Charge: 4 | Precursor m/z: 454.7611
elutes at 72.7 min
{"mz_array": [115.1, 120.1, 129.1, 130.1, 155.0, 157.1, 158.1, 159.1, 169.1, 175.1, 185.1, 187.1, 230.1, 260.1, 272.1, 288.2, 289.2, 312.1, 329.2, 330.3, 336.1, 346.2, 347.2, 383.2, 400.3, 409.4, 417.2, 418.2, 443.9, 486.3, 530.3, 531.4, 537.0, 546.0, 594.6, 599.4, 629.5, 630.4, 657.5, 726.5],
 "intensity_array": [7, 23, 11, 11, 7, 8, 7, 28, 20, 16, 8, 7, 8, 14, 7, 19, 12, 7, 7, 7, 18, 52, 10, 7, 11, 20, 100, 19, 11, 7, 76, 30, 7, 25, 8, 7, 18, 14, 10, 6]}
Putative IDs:
1. KKTGAITWFGPVLAGNR	firm
Chemical formula: C84H134N24O21 | Monoisotopic mass: 1815.0155 Da | Error: -0.1 ppm | Source protein: PQQ-binding-like beta-propeller repeat protein (N4G62_01405, A0ABU5LL77) | Position in protein: 370-386 | Order not fixed by the main ion series: T3-A5, T7-W8, F9-G10
Assigned peaks: 120.1: F immonium; 129.1: b2(2+); 157.1: y1-H2O; 159.1: W immonium; 175.1: y1; 272.1: y2-NH3; 289.2: y2; 329.2: y3-NH3; 330.3: a3; 346.2: y3; 383.2: y8-H2O(2+); 400.3: y4-NH3; 417.2: y4; 418.2: y4 M+1; 443.9: b8(2+); 486.3: b5; 530.3: y5; 531.4: y5 M+1; 546.0: b10(2+); 594.6: b11(2+); 599.4: b6; 629.5: y6; 726.5: y7

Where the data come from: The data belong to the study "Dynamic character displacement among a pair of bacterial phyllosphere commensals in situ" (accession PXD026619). The study's record names Rhizobium sp. Leaf68 and Sphingomonas sp. Leaf257. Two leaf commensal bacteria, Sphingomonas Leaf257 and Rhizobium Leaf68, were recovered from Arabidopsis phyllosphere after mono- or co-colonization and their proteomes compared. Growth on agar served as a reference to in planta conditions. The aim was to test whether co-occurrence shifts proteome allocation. Digestion was done with trypsin. Acquisition details: instrument Orbitrap Fusion, fragmentation HCD. Fragment m/z values are accurate only to about 0.5.